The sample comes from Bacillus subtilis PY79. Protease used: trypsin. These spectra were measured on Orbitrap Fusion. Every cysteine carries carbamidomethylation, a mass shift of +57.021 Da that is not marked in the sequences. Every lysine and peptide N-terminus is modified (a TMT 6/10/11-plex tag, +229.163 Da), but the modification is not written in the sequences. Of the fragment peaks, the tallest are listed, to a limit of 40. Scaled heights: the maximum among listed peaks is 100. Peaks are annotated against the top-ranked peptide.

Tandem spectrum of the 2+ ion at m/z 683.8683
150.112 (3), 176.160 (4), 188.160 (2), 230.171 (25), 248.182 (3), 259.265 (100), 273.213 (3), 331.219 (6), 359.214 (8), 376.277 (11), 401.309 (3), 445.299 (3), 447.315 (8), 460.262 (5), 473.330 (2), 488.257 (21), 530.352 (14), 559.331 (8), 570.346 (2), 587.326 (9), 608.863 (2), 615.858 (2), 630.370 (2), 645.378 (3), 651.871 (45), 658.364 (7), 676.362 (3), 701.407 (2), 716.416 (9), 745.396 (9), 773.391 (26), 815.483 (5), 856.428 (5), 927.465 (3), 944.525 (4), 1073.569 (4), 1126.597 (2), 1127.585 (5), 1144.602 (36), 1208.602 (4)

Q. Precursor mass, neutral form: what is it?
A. It is 1365.722 Da, since (m/z − 1.00728) × 2 gives that value.

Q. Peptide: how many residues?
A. 8 residues in total.

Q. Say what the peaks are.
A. precursor-CH4SO²⁺ = 651.871, b5 = 773.391, intact tag = 230.171, b2 = 488.257, y3-CH4SO = 530.352, y1 = 376.277, y5-CH4SO = 716.416, a5 = 745.396, b3 = 587.326, a3 = 559.331, b1 = 359.214, y2 = 447.315, b4 = 658.364, a1 = 331.219, b6-CH4SO = 856.428, a2 = 460.262, y6-CH4SO = 815.483, y7-CH4SO = 944.525, b7-CH4SO = 927.465, y4-CH4SO = 645.378, a4 = 630.370

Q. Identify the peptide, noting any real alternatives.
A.
1) EEVADM[+15.9949]AK: 99%

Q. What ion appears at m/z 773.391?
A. m/z 773.391 is identified as b5, representing the first 5 residues (EEVAD), charge 1+.